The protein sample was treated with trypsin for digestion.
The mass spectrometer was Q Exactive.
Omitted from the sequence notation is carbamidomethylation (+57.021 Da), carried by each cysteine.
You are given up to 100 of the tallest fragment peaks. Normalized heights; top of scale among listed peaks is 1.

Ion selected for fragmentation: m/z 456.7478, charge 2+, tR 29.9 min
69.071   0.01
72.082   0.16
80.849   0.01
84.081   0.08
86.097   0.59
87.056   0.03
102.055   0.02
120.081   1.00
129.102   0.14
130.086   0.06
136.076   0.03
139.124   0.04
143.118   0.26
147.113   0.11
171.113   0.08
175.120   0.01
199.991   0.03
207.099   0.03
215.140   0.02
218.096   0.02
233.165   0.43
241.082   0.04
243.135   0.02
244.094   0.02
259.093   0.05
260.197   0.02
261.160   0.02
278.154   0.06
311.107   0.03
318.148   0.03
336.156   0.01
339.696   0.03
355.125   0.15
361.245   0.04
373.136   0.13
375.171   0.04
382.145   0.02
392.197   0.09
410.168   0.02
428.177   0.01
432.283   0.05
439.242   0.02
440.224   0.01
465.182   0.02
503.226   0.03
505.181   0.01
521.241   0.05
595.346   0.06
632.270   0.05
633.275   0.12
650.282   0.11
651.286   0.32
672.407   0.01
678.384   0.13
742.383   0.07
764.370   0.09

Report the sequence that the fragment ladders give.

The precursor's neutral mass is 911.481 Da, given m/z 456.7478 and charge 2+.

Starting from water plus a proton (19.018), the y series reads from the C-terminus:
y1 147.113: +128.095 = K
y2 260.197: +113.084 = L/I
y3 361.245: +101.048 = T
y4 432.283: +71.038 = A
y5 595.346: +163.063 = Y
y6 742.383: +147.037 = M(+15.99)
Step from the final y ion to the whole peptide (MH+): 170.11 = possibly A + V, or G + L/I (order not shown)

b-ion ladder, read starting at the N-terminus, from a single proton (1.007):
b2 171.113: +170.106 = possibly A + V, or G + L/I (order not shown)
b3 318.148: +147.035 = M(+15.99)

Reading, N- to C-terminus: <170.106>M[Oxidation]YATLK (unresolved stretches are given as masses). Read L as L or I.

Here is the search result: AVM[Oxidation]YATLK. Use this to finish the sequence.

170.106: AV, 170.106 by calculation
The peptide's calculated mass is 911.479 Da.

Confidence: very strong
What each peak is:
immonium L/I	86.097
a(2)	143.118
immonium V	72.082
y(1)-H2O	129.102
y(6)-CH4SO	678.384
y(1)	147.113
immonium K-NH3	84.081
b(2)	171.113
y(6)	742.383
y(5)	595.346
y(1)-NH3	130.086
y(4)	432.283
y(3)	361.245
immonium Y	136.076
b(3)	318.148
y(2)	260.197
int(M[Oxidation]YA)	382.145
int(YAT)	336.156